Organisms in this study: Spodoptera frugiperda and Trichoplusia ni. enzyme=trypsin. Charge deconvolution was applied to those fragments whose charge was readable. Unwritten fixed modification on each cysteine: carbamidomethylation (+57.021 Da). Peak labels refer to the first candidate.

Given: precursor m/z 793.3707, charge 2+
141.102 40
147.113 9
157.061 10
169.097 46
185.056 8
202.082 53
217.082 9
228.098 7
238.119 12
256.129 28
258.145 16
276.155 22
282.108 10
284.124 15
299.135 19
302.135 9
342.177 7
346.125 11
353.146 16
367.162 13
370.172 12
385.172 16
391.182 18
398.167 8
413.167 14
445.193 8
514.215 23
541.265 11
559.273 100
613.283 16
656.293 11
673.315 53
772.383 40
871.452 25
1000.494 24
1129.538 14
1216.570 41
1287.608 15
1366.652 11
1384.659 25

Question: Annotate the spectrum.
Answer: y1 at 147.113, y2 at 276.155, y3 at 391.182, y5 at 559.273, y6 at 673.315, y7 at 772.383, y8 at 871.452, y9 at 1000.494, y10 at 1129.538, y11 at 1216.570, y12 at 1287.608, y13 at 1384.659, b2 at 202.082, b3 at 299.135, b4 at 370.172, y2-H2O at 258.145, y4-NH3 at 445.193, y5-H2O at 541.265, y6-NH3 at 656.293, y13-H2O at 1366.652, b2-NH3 at 185.056, b3-NH3 at 282.108, b4-NH3 at 353.146, a4 at 342.177, int PA-CO at 141.102, int PA at 169.097, int SE at 217.082, int PAS-H2O at 238.119, int PAS at 256.129, int PAD at 284.124, int SEE at 346.125, int PASE at 385.172, int NPAD at 398.167, int PADE at 413.167, int PASEE at 514.215, int PASEEV at 613.283

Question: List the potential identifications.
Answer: SNPASEEVVNPADEK
Est. probability: 0.99
Could also be: none found

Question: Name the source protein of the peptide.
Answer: NADH dehydrogenase [ubiquinone] iron-sulfur protein 3, mitochondrial (LOC126910849, A0A2H1WEN3, Spodoptera frugiperda), residues 248 to 262.